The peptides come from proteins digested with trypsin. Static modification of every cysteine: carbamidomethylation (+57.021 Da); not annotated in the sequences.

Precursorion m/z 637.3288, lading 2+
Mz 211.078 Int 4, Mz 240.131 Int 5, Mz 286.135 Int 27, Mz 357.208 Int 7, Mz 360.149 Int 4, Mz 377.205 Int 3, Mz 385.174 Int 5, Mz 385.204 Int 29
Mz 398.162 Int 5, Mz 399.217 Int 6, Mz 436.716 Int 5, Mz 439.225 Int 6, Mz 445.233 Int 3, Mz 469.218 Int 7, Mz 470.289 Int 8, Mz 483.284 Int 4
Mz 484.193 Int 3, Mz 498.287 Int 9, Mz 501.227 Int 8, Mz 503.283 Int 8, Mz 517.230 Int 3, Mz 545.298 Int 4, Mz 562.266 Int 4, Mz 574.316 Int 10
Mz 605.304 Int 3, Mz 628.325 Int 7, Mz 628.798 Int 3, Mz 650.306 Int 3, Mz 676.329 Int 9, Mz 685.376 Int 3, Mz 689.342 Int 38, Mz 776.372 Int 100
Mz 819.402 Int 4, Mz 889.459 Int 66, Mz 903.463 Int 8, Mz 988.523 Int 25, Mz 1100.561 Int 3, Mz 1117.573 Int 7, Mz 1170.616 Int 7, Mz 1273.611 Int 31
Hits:
1. GVEVISDANLEK | high
PTMs: none; Formula: C54H92N14O21; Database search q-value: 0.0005; Observed mass: 1272.643 Da; Stretches of unproven order: G1-V2, N9-K12
Peak annotations: 286.135 -> b(3) | 357.208 -> a(4) | 385.204 -> b(4) | 436.716 -> y(8)-NH3++ | 445.233 -> y(8)++ | 498.287 -> b(5) | 503.283 -> y(4) | 574.316 -> y(5) | 628.325 -> prec-H2O++ | 689.342 -> y(6) | 776.372 -> y(7) | 889.459 -> y(8) | 988.523 -> y(9) | 1117.573 -> y(10)